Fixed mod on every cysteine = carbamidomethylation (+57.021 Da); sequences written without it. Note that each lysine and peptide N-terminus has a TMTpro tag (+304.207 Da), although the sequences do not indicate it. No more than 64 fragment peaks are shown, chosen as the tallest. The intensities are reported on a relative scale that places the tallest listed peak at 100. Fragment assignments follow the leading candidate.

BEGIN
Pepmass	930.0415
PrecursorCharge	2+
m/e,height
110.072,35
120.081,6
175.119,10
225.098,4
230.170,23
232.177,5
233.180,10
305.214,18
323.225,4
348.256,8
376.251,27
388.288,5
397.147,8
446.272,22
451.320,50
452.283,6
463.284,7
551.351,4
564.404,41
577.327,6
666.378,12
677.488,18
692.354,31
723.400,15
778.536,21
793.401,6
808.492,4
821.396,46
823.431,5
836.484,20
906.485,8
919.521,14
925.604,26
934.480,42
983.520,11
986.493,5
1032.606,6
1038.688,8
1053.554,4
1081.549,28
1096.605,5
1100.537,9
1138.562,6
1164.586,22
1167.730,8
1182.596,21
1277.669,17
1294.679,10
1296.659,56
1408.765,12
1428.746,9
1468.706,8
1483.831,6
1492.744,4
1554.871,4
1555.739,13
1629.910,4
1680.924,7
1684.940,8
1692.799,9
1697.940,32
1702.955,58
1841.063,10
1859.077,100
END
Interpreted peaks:
120.08 → F immonium
305.21 → cleaved tag
348.26 → a1+
376.25 → b1+
451.32 → y1+
463.28 → b2+
564.40 → y2+
577.33 → b3+
677.49 → y3+
692.35 → b4+
778.54 → y4+
793.40 → a5+
821.40 → b5+
906.49 → a6+
925.60 → y5+
934.48 → b6+
1038.69 → y6+
1053.55 → a7+
1081.55 → b7+
1164.59 → b8-H2O+
1167.73 → y7+
1182.60 → b8+
1277.67 → b9-H2O+
1408.77 → b10+
1483.83 → y10+
1859.08 → parent+
Peptide call: ASNDEIFTILK [firm]
Modified residues: only the fixed ones | Calculated monoisotopic mass: 1858.0697 Da | Intensity explained: 55% | Bond coverage: 10 of 10 | Precursor neutral mass: 1858.068 Da | Residues the ladder does not order: none

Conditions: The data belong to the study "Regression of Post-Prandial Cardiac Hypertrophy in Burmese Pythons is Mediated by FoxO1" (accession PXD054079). Source species: Python bivittatus. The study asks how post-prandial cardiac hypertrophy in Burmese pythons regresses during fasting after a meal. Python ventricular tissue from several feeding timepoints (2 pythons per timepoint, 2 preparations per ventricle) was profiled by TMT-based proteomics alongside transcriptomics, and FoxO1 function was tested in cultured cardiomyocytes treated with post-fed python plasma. Conditions of this sample: material: heart ventricle tissue; mixed: pooled feeding timepoints (TMT multiplex). Proteins were proteolysed with trypsin. Acquisition instrument: Q Exactive HF-X. Multiply charged fragments may be listed at their singly charged m/z, since the data were charge-deconvoluted.